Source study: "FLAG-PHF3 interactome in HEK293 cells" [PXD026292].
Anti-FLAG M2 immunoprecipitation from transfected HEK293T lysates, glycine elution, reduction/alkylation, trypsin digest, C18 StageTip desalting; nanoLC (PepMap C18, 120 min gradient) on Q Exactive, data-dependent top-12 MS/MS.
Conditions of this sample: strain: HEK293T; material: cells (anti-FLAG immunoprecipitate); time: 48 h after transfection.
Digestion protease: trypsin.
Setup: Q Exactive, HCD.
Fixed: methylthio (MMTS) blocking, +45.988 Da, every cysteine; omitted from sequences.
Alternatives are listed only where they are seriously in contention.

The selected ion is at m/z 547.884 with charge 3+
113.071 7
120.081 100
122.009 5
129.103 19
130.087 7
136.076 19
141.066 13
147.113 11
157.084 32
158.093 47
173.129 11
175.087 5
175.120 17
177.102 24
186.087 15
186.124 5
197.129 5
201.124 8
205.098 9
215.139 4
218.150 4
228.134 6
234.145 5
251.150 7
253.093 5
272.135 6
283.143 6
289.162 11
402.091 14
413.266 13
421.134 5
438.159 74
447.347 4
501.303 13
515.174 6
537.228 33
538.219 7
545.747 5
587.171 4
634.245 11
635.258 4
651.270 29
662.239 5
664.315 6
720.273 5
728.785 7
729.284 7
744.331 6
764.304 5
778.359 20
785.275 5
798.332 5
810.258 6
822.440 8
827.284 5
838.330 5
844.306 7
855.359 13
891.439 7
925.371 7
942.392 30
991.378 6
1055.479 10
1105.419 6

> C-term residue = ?
Arginine, i.e. R.

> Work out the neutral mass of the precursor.
1640.630 Da, obtained as 3 × (m/z − 1.00728).

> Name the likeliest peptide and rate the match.
NACDHLSGFNVCNR
P(correct): 0.99

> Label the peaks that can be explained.
120.08  immonium F
158.09  a2
173.13  int(LS-CO)
175.12  y1
177.10  int(GF-CO)
186.09  b2
201.12  int(LS)
205.10  int(GF)
251.15  int(HL)
253.09  int(DH)
272.14  y2-NH3
289.16  y2
402.09  int(CDH)
421.13  y3-NH3
438.16  y3
515.17  int(CDHL)
537.23  y4
587.17  b5
634.25  y5-NH3
651.27  y5
720.27  y12-NH3++
728.79  y12++
729.28  y12++ isotope
764.30  y13++
798.33  y6
827.28  b8-NH3
838.33  y7-NH3
844.31  b8
855.36  y7
925.37  y8-NH3
942.39  y8
991.38  b9
1055.48  y9
1105.42  b10